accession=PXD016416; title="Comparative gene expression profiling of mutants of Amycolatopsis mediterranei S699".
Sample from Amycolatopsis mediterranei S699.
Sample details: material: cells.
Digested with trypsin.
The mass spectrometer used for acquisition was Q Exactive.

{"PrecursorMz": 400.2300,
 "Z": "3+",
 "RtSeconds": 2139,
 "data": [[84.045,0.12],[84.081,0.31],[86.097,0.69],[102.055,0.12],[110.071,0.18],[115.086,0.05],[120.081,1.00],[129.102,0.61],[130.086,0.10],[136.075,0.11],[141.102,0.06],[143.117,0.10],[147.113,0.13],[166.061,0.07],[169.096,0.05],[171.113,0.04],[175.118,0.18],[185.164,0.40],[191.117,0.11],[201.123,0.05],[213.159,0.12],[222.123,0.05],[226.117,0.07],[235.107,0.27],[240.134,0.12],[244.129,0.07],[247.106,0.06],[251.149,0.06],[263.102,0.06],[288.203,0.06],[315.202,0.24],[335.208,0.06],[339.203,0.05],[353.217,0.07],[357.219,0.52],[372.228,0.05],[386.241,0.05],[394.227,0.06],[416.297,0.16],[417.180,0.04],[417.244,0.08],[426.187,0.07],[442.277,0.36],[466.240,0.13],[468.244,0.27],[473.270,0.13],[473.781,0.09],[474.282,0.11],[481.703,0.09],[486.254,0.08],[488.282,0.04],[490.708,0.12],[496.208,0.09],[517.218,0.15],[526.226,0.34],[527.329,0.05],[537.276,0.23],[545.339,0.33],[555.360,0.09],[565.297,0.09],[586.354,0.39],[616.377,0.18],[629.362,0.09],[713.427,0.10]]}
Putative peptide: EKLDPAELRK
Est. probability: 99%
PTMs: none
Chemical formula: C52H91N15O17
Cleavages seen: 5 of 9
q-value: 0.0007
Protein's organism: Amycolatopsis mediterranei
Order not shown by the fragments: E1-D4, L8-R9
Marked peaks: 84.045 [imm. E-H2O], 84.081 [imm. K-NH3], 86.097 [imm. L/I], 102.055 [a1], 129.102 [y1-H2O], 130.086 [y1-NH3], 147.113 [y1], 240.134 [b2-H2O], 353.217 [b3-H2O], 357.219 [y6^2+], 394.227 [precursor-H2O^3+], 416.297 [y3], 468.244 [b4-H2O], 486.254 [b4], 527.329 [y4-H2O], 545.339 [y4], 565.297 [b5-H2O], 616.377 [y5], 713.427 [y6]
Looks chimeric with: VIISAPAK, charge 2, m/z 399.76; its peaks: 213.159 [b2], 315.202 [y3], 386.241 [y4], 473.270 [y5], 586.354 [y6]